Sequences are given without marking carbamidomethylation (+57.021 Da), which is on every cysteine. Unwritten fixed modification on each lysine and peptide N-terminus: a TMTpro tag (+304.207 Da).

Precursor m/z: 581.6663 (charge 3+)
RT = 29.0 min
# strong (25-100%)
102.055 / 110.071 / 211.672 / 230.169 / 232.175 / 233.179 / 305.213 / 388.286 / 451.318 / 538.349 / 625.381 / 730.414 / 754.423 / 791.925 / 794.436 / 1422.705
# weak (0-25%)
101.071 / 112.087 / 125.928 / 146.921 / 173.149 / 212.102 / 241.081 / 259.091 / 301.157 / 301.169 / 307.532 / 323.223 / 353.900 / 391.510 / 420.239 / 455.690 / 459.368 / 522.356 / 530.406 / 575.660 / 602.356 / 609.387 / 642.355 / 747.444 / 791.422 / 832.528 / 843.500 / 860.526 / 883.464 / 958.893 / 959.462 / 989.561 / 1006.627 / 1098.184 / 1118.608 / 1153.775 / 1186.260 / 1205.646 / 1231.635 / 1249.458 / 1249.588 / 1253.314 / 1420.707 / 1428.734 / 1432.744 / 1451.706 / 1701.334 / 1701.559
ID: RGTQLEESSK
Estimated confidence: high, 99%
Could also be: none in contention
Mass error: -2.8 ppm
Bonds covered: 6 of 9
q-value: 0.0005
Organism: Homo sapiens
Neutral mass: 1741.977 Da
Residues whose order the peaks leave open: R1-Q4
Annotation: 538.349 y2, 451.318 y1, 625.381 y3, 754.423 y4, 305.213 cleaved tag, 102.055 imm E, 730.414 b4-NH3, 989.561 b6, 883.464 y5, 602.356 b3-NH3, 843.500 b5-NH3, 101.071 imm Q, 860.526 b5, 1205.646 b8, 1118.608 b7, 747.444 b4, 112.087 imm R-NH3, 832.528 a5, 575.660 p-H2O+++

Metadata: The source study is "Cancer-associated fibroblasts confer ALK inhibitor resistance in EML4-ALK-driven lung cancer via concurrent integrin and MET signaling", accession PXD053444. The sample was sourced from Homo sapiens. Conditions of this sample: run type: fraction series; extract: whole proteome (no phospho-enrichment); tmt channels: vehicle (DMSO) or ALK inhibitor (AL1), monoculture or coculture with fibroblasts, 4 replicates each; fraction: 11. The digestion used trypsin. The spectra come from Q Exactive, and fragmentation was by HCD.